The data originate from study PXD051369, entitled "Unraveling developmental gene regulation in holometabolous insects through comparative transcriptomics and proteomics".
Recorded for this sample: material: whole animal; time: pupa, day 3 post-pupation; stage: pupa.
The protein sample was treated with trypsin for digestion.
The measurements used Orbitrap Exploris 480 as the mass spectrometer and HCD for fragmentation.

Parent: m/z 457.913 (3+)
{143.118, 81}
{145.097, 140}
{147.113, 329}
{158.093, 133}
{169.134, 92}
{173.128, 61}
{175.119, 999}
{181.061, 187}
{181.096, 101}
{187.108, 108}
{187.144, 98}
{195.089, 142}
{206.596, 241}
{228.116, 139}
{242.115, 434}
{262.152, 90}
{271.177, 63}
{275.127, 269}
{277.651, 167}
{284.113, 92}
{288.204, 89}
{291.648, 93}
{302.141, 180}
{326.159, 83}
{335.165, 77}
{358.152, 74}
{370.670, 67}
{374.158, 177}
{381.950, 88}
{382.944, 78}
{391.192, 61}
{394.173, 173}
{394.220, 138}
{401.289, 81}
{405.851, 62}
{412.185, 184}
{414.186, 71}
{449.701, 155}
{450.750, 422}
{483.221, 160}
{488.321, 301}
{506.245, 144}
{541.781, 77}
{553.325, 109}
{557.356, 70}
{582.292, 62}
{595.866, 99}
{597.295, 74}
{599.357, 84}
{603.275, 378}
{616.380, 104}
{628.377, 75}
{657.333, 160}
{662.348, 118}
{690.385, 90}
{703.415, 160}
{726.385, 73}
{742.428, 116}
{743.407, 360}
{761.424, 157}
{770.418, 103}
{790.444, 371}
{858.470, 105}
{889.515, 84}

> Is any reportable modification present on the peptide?
None to report.

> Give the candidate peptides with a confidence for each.
HHHAVSSQSIIR (firm)

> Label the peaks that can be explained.
y1-NH3+ at 158.093, y1+ at 175.119, int. VS at 187.108, b3++ at 206.596, b4++ at 242.115, y2-NH3+ at 271.177, b2+ at 275.127, y2+ at 288.204, b5++ at 291.648, b6-H2O++ at 326.159, b6++ at 335.165, b3-H2O+ at 394.173, y3+ at 401.289, b3+ at 412.185, b4+ at 483.221, y4+ at 488.321, b5+ at 582.292, y5-NH3+ at 599.357, y5+ at 616.380, y6+ at 703.415, y7+ at 790.444, y8+ at 889.515

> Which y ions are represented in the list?
y1, y2, y3, y4, y5, y6, y7 and y8.

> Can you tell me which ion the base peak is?
Peak at m/z 175.119, assigned y1+: the last residue (R), charge 1+.

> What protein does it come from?
Cuticle protein (bmwcp7b, Q9BH30), residues 33 to 44.

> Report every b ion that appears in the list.
b2, b3, b4, b5 and b6.